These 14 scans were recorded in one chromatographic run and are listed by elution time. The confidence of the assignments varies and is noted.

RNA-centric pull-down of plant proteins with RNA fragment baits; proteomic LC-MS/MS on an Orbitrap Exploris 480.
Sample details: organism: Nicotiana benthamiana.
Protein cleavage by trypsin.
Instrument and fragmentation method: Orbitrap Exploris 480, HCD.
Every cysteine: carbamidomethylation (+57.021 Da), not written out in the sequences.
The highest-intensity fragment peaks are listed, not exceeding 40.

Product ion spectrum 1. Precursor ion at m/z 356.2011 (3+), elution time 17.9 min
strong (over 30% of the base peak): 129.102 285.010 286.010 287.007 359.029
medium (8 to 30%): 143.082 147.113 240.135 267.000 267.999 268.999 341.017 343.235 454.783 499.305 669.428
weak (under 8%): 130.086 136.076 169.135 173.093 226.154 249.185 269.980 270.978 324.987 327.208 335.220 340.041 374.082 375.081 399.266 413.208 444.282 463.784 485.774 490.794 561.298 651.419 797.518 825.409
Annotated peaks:
129.102,y1-H2O
130.086,y1-NH3
136.076,imm. Y
147.113,y1
343.235,b3
413.208,y6++
561.298,y4
825.409,y6
Sequence: KLTYEERK (90%)
Mods: none; Elemental formula: C47H79N13O15; Backbone bonds with an ion: 4 of 7; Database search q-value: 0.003

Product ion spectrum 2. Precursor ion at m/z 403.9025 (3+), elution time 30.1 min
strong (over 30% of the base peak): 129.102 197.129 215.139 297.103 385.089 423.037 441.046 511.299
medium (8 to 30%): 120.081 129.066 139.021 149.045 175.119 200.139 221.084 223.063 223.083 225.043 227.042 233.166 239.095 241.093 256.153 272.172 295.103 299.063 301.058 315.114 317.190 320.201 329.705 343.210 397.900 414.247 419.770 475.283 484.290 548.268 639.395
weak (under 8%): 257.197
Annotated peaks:
175.119,y1
215.139,a2
256.153,y5++
272.172,y2
320.201,y6++
343.210,y3
397.900,prec-H2O+++
414.247,y4
419.770,y8++
475.283,y9-H2O++
484.290,y9++
511.299,y5
639.395,y6
Sequence: EIEAKKPAAPR (99%)
Mods: none; Elemental formula: C53H92N16O16; Backbone bonds with an ion: 8 of 10; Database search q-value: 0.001

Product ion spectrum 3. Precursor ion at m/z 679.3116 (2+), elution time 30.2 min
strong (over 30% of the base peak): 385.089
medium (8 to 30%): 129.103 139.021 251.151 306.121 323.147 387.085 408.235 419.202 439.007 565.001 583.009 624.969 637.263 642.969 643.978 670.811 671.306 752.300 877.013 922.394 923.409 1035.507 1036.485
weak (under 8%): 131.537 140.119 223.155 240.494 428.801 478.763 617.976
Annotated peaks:
129.103,y1-H2O
306.121,b3-NH3
323.147,b3
419.202,b4-NH3
637.263,y5
670.811,prec-NH3++
752.300,y6
922.394,y8
Sequence: QGHIAVDCTNDK (90%)
Mods: only the fixed ones; Elemental formula: C54H88N18O21S; Backbone bonds with an ion: 4 of 11; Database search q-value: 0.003

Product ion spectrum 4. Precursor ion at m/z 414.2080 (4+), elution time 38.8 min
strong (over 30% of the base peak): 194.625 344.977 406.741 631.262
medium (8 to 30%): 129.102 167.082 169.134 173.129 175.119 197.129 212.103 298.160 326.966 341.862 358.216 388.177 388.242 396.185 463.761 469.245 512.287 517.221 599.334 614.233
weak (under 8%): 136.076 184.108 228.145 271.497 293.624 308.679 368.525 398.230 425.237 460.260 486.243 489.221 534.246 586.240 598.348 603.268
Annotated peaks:
169.134,int PV-CO
175.119,y1
184.108,int NP-CO
194.625,y3++
197.129,int PV
212.103,int NP
228.145,b2
271.497,y7+++
308.679,y5++
341.862,y9+++
358.216,y6++
388.177,b3
388.242,y3
398.230,y7-NH3++
406.741,y7++
425.237,int PVID
463.761,y8++
486.243,y4-NH3
489.221,a4
512.287,y9++
517.221,b4
598.348,y5-H2O
603.268,a5
614.233,b5-NH3
631.262,b5
Sequence: RACENPNPVIDGRR (90%)
Mods: only the fixed ones; Elemental formula: C66H112N26O22S; Backbone bonds with an ion: 10 of 13; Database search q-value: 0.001

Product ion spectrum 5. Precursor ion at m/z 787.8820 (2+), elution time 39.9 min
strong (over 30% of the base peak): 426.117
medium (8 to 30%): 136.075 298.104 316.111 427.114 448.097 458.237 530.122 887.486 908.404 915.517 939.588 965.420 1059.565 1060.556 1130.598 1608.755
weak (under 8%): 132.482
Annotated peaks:
298.104,b3-H2O
316.111,b3
887.486,y8
1059.565,y10
1130.598,y11
Sequence: EADEAATPDVETAKK (90%)
Mods: none; Elemental formula: C65H107N17O28; Backbone bonds with an ion: 4 of 14; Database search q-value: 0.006

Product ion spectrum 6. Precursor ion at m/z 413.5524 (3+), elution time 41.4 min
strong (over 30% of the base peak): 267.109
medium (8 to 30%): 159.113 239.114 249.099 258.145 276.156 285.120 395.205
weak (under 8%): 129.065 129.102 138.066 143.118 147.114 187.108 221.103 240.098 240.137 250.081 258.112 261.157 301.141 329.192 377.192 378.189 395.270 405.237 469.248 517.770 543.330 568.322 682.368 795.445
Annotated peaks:
129.102,y1-H2O
147.114,y1
159.113,a2
187.108,b2
261.157,y2
276.156,y5-NH3++
469.248,y4
517.770,y9-H2O++
568.322,y5
682.368,y6
795.445,y7
Sequence: SVEQLNVAHNK (90%)
Mods: none; Elemental formula: C52H87N17O18; Backbone bonds with an ion: 7 of 10; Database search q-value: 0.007

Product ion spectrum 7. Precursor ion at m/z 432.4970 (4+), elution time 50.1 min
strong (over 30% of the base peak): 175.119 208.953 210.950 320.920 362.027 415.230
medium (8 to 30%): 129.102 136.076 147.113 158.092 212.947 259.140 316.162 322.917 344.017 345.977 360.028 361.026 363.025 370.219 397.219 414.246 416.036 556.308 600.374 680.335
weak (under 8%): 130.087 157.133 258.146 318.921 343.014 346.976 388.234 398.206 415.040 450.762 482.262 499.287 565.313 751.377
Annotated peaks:
129.102,y1-H2O
130.087,y1-NH3
147.113,y1
450.762,y9++
482.262,b4-NH3
499.287,b4
556.308,y12-H2O++
565.313,y12++
600.374,y6
Sequence: KIEQVGTADGKPSGLVK (90%)
Mods: none; Elemental formula: C75H131N21O25; Backbone bonds with an ion: 5 of 16; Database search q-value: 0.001

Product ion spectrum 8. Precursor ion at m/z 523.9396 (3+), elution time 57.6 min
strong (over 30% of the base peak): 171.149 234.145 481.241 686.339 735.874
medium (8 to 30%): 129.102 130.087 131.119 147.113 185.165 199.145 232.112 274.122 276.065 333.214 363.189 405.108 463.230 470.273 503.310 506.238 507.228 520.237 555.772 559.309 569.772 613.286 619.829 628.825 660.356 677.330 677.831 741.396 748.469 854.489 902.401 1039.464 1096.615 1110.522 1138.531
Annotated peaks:
129.102,y1-H2O
130.087,y1-NH3
147.113,y1
171.149,a2
199.145,b2
234.145,y2
276.065,int DC
333.214,y3
405.108,int DCE
470.273,y4
628.825,y10++
677.330,y11-H2O++
677.831,y11-NH3++
686.339,y11++
735.874,y12++
741.396,y6
854.489,y7
1096.615,y9
Sequence: VVDCEIIRDHVSK (99%)
Mods: only the fixed ones; Elemental formula: C66H112N20O22S; Backbone bonds with an ion: 10 of 12; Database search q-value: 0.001

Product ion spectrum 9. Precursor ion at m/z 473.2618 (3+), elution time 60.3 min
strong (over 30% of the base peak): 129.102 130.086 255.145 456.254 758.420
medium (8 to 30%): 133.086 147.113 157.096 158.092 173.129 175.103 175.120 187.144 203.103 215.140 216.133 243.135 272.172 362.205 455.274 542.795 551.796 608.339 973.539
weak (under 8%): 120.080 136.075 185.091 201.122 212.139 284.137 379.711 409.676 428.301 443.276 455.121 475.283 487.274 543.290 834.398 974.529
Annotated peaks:
129.102,y1-H2O
130.086,y1-NH3
147.113,y1
185.091,b2-H2O
203.103,b2
362.205,y3
379.711,y6++
475.283,y4
487.274,y8++
542.795,y9-H2O++
543.290,y9-NH3++
551.796,y9++
608.339,y10++
758.420,y6
973.539,y8
Sequence: TTLESKPWISQK (99%)
Mods: none; Elemental formula: C64H104N16O20; Backbone bonds with an ion: 7 of 11; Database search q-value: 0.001

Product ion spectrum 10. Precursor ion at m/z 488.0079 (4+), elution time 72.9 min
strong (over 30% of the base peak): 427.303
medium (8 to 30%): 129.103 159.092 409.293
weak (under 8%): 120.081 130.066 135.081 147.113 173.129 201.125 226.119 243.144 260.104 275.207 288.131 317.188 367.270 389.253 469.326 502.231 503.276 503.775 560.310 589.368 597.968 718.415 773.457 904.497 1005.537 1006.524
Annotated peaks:
120.081,imm. F
129.103,y1-H2O
147.113,y1
159.092,imm. W
275.207,y2
389.253,y3
502.231,b4-NH3
503.276,y8++
589.368,y5
718.415,y6
904.497,y7
1005.537,y8
Sequence: QFKDPSQITWETVNKK (90%)
Mods: none; Elemental formula: C88H137N23O27; Backbone bonds with an ion: 7 of 15; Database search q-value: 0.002

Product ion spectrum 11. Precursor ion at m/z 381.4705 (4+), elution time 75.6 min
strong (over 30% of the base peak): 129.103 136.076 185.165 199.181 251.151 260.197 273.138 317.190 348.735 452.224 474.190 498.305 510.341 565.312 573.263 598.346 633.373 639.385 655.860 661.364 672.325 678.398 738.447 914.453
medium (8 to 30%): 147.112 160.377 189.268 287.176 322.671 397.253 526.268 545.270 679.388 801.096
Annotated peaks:
129.103,y1-H2O
147.112,y1
185.165,a2
260.197,y2
397.253,y3
510.341,y4
598.346,y10++
639.385,y5
655.860,y11++
738.447,y6
Sequence: LVDSRDVVELHLK (99%)
Mods: none; Elemental formula: C67H115N19O21; Backbone bonds with an ion: 8 of 12; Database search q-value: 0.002

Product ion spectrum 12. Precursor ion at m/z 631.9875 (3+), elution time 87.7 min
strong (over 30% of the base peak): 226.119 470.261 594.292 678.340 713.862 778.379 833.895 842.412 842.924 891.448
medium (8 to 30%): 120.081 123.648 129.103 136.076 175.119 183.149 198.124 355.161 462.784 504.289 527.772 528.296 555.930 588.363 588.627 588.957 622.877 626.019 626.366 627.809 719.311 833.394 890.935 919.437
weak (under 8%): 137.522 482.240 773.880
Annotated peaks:
120.081,imm. F
136.076,imm. Y
175.119,y1
183.149,a2
198.124,int PQ-CO
226.119,int PQ
355.161,int PQE
470.261,y7++
527.772,y8++
594.292,y15+++
627.809,y10++
678.340,y11++
713.862,y12++
778.379,y13++
833.394,y14-H2O++
833.895,y14-NH3++
842.412,y14++
890.935,y15++
Sequence: LPQEATAEDLRQYFGR (99%)
Mods: none; Elemental formula: C83H128N24O27; Backbone bonds with an ion: 9 of 15; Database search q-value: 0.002

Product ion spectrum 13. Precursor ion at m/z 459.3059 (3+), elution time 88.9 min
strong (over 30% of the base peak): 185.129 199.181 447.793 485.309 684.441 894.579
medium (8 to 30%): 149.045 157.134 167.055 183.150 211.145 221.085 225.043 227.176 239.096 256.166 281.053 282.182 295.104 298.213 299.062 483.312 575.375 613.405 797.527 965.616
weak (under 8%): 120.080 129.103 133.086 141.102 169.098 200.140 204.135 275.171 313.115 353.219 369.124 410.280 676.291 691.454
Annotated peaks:
129.103,y1-H2O
141.102,int AP-CO
157.134,int LA-CO
169.098,int AP
183.150,int PI-CO
185.129,int LA
199.181,a2
200.140,int AK
204.135,y2
211.145,int PI
227.176,b2
256.166,int AIA
275.171,y3
282.182,int IAP
298.213,b3
353.219,int AIAP
410.280,int PIAK
447.793,y9++
483.312,y10++
485.309,y5
575.375,y12++
613.405,y6
684.441,y7
797.527,y8
894.579,y9
965.616,y10
Sequence: LLAIAPIAKPLAGK (50%) or LLALAPIAKPLAGK (50%)
The sequence fits with Ile and with Leu.

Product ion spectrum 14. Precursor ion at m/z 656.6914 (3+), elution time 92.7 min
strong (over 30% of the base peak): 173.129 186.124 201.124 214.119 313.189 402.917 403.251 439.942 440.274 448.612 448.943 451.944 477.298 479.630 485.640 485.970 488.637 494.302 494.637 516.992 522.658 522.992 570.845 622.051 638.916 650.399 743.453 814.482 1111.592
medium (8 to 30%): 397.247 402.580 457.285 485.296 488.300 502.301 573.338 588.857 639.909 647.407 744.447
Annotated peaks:
186.124,a2
214.119,b2
313.189,b3
457.285,y10++
502.301,y5
573.338,y6
743.453,y8
814.482,y9
Sequence: NVVLPTGGDAMVAGLAAANVK (90%)
Mods: none; Elemental formula: C85H146N24O27S; Backbone bonds with an ion: 7 of 20; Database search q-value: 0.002